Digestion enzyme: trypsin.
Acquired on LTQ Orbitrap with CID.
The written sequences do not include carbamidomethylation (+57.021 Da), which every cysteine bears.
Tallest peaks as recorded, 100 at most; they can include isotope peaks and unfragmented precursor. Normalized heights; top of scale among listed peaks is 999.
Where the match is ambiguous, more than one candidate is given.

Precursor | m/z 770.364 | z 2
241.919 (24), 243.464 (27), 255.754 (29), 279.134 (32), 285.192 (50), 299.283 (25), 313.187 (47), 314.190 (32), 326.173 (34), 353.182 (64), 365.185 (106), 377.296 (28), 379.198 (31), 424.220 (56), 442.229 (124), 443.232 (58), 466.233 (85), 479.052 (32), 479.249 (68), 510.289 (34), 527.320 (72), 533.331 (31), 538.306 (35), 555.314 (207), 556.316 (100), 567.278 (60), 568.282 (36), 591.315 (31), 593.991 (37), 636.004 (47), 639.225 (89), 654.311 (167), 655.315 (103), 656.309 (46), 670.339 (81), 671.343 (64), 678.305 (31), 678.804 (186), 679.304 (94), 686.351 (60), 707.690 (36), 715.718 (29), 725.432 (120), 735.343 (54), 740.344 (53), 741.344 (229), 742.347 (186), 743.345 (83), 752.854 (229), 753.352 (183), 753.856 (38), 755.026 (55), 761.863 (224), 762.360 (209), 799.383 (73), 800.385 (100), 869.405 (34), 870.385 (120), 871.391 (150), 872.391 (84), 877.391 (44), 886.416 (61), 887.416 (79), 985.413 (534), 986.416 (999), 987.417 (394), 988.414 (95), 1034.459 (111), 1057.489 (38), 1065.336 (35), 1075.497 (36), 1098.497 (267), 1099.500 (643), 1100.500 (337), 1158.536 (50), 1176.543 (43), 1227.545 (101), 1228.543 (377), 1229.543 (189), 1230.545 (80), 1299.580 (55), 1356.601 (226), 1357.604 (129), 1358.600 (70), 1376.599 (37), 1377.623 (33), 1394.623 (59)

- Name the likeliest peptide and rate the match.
  ALGAEIDESSTTSMK - 99%

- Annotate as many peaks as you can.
  - 285.192: a4+
- 313.187: b4+
- 365.185: y3+
- 424.220: b5-H2O+
- 442.229: b5+
- 443.232: b5+ isotope
- 466.233: y4+
- 527.320: a6+
- 555.314: b6+
- 556.316: b6+ isotope
- 567.278: y5+
- 568.282: y5+ isotope
- 654.311: y6+
- 655.315: y6+ isotope
- 670.339: b7+
- 671.343: b7+ isotope
- 678.305: y13++
- 741.344: y7+
- 742.347: y7+ isotope
- 743.345: y7+ 2nd isotope
- 799.383: b8+
- 870.385: y8+
- 886.416: b9+
- 985.413: y9+
- 1098.497: y10+
- 1227.545: y11+

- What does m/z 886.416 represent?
  The m/z 886.416 peak is b9+, meaning the first 9 residues (ALGAEIDES), charge 1+.

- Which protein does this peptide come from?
  UDP-N-acetylglucosamine 1-carboxyvinyltransferase 2 (murA2, P65456), residues 134 to 148.